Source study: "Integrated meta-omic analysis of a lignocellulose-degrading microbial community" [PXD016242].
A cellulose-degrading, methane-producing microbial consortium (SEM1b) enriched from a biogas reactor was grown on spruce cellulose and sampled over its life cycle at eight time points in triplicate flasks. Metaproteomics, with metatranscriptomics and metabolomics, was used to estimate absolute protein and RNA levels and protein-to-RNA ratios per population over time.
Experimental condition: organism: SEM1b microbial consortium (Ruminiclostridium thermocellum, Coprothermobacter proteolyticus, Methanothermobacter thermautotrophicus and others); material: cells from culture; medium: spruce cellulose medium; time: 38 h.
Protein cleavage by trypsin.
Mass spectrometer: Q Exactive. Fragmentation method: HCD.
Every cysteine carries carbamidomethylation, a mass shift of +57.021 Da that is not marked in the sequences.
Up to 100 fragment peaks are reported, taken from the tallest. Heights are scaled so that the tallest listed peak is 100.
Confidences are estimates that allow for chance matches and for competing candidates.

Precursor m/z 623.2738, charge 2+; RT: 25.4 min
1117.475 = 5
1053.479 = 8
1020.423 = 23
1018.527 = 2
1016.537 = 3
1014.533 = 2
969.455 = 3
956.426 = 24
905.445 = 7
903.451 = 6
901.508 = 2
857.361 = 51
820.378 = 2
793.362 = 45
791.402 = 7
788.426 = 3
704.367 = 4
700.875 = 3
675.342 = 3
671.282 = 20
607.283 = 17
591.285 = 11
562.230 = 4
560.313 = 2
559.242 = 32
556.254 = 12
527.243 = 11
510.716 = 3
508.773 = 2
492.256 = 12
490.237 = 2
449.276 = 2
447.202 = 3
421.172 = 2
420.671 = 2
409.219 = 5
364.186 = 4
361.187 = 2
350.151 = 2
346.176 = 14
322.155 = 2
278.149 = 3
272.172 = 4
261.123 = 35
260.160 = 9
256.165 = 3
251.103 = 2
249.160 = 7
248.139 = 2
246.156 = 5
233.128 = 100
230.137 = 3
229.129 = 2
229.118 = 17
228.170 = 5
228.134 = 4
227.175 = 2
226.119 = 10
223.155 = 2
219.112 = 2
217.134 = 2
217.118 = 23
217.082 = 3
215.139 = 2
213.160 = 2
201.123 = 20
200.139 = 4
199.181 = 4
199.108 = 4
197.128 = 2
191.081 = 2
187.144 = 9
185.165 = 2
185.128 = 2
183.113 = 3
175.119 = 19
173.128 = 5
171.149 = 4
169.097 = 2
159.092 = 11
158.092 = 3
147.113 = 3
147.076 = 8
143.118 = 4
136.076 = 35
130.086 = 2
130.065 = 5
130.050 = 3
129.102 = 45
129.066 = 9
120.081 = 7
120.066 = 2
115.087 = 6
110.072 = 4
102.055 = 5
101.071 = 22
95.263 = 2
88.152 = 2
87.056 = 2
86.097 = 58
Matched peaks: 857.361 y6, 793.362 y6-CH4SO, 136.076 imm. Y, 559.242 y8++, 956.426 y7-CH4SO, 1020.423 y7, 101.071 a2, 671.282 y5, 175.119 y1, 607.283 y5-CH4SO, 556.254 y4, 492.256 y4-CH4SO, 527.243 y8-CH4SO++, 159.092 imm. W, 226.119 b3, 129.066 b2, 1053.479 y8-CH4SO, 1117.475 y8, 246.156 y2, 409.219 y3, 562.230 internal PYWD, 158.092 y1-NH3, 447.202 internal PYW, 510.716 y7++, 421.172 y6-NH3++ isotope, 420.671 y6-NH3++, 229.129 y2-NH3
Candidate: GAPYWDM[+15.9949]YAR (prob. 0.99)
Calculated monoisotopic mass: 1244.5284 Da; Mass error: +3.7 ppm; Share of listed intensity explained: 42%; Measured neutral mass: 1244.533 Da; Termini: one end was not made by the enzyme